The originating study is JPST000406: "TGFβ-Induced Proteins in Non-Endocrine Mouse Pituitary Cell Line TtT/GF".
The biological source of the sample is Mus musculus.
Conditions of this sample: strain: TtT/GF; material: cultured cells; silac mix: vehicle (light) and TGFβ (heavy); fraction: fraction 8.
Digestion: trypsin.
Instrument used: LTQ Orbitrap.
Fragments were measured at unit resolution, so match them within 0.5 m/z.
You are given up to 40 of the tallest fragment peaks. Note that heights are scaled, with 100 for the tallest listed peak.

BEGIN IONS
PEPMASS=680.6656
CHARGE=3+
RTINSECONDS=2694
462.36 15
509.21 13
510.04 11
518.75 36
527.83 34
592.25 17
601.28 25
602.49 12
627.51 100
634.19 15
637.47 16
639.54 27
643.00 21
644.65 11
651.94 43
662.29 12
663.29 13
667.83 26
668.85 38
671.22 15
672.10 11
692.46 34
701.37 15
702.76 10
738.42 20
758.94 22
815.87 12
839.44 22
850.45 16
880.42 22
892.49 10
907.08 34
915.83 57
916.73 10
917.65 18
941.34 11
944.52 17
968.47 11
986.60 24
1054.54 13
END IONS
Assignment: THSPQTSAMLFTVDNEAGK(+6) (almost certain, 99%)
Modified residues: a heavy SILAC label on K19; Elemental formula: C80[13C]6H136N24O31S; Intensity explained: 46%; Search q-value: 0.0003; From protein: Alanine--tRNA ligase, cytoplasmic (Aars1, Q8BGQ7); Residues: 880-898; Measured neutral mass: 2038.975 Da; Order not shown by the fragments: T1-M9
Peak assignments: 738.42: y7, 839.44: y8, 986.60: y9, 941.34: b9, 1054.54: b10, 527.83: b10++, 601.28: b11++, 701.37: b13++, 758.94: b14++, 815.87: b15++, 880.42: b16++, 915.83: b17++, 944.52: b18++, 462.36: b9-H2O++, 518.75: b10-H2O++, 692.46: b13-H2O++, 907.08: b17-H2O++